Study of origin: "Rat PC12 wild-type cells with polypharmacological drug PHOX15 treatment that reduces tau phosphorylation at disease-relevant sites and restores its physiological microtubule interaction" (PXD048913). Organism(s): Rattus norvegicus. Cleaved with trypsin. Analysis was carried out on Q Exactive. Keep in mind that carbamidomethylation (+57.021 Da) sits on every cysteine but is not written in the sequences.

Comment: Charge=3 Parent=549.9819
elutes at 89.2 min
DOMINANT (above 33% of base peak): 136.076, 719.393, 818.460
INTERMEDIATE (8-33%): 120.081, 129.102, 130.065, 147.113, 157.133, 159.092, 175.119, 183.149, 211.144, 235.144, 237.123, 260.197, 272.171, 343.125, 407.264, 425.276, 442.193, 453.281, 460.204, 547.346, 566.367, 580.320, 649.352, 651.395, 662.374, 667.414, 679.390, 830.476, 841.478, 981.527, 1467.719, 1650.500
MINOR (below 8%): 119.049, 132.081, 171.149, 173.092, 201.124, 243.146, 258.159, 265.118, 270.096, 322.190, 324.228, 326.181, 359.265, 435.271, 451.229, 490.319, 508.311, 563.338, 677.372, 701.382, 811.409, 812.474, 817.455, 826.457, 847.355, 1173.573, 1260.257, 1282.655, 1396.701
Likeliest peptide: NKPLITYVGDSTVLK
Confidence in the match: near certain
PTMs: none
Theoretical neutral mass: 1646.9243 Da
Mass error: -0.3 ppm
Matched intensity: 57%
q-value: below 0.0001
Source protein: Embigin (Emb, O88775)
Protein's organism: Rattus norvegicus
Measured neutral mass: 1646.924 Da
Order not fixed by the main ion series: N1-K2, P3-L4, S11-T12
Peak assignments:
m/z 147.113: y1
m/z 260.197: y2
m/z 359.265: y3
m/z 547.346: y5
m/z 662.374: y6
m/z 719.393: y7
m/z 818.460: y8
m/z 981.527: y9
m/z 243.146: b2
m/z 453.281: b4
m/z 566.367: b5
m/z 667.414: b6
m/z 830.476: b7
m/z 129.102: y1-18
m/z 701.382: y7-18
m/z 322.190: b3-18
m/z 435.271: b4-18
m/z 812.474: b7-18
m/z 183.149: int. PL-28
m/z 201.124: int. TV
m/z 211.144: int. PL
m/z 237.123: int. TY-28
m/z 265.118: int. TY
m/z 324.228: int. PLI
m/z 425.276: int. PLIT
m/z 136.076: imm(Y)